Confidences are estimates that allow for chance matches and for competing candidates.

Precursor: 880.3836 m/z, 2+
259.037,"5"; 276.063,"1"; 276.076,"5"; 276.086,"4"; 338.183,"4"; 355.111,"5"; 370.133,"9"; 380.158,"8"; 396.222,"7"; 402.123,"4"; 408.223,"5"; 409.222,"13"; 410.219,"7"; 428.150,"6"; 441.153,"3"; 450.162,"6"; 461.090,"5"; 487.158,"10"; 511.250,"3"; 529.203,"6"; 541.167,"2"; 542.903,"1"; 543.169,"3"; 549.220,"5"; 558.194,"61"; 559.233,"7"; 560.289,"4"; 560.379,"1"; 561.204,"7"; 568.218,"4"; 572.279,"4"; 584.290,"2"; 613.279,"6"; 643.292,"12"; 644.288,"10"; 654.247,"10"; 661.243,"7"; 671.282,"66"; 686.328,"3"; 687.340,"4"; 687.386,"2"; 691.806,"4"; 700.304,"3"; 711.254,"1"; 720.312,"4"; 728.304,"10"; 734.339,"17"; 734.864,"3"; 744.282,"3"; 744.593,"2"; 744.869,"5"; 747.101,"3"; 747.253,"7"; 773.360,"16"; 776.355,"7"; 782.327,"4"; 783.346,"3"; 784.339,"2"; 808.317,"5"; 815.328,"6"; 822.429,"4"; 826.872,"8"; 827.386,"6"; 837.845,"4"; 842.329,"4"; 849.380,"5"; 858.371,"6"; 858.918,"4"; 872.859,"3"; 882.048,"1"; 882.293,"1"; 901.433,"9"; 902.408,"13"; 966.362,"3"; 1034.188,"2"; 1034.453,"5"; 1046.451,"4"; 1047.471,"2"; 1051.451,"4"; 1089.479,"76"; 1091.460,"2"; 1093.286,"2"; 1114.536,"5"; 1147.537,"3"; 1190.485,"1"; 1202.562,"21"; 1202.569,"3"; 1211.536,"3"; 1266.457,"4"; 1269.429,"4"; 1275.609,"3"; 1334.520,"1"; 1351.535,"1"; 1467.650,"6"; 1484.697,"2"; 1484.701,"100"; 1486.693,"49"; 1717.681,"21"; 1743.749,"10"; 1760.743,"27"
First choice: DC(cam)PNAIGMQSNYAYR (confidence 99%)
PTMs: carbamidomethylation on C2; Explained intensity: 41%; Precursor neutral mass: 1758.753 Da
Peak assignments: 338.183: y2, 409.222: y3, 572.279: y4, 686.328: y5, 773.360: y6, 1089.479: y9, 1202.562: y10, 1484.697: y13, 276.063: b2, 487.158: b4, 558.194: b5, 671.282: b6, 728.304: b7, 1351.535: b12, 1467.650: y13-17, 734.339: y13-17^2, 355.111: b3-18, 541.167: b5-17, 654.247: b6-17, 842.329: b8-17, 1334.520: b12-17, 643.292: a6, 396.222: internal PNAI, 584.290: internal PNAIGM

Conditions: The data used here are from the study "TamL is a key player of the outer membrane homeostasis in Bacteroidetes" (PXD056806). Sample species: Flavobacterium johnsoniae. Recorded for this sample: medium: CYE medium. The digest was prepared with trypsin. The instrument used was timsTOF Pro.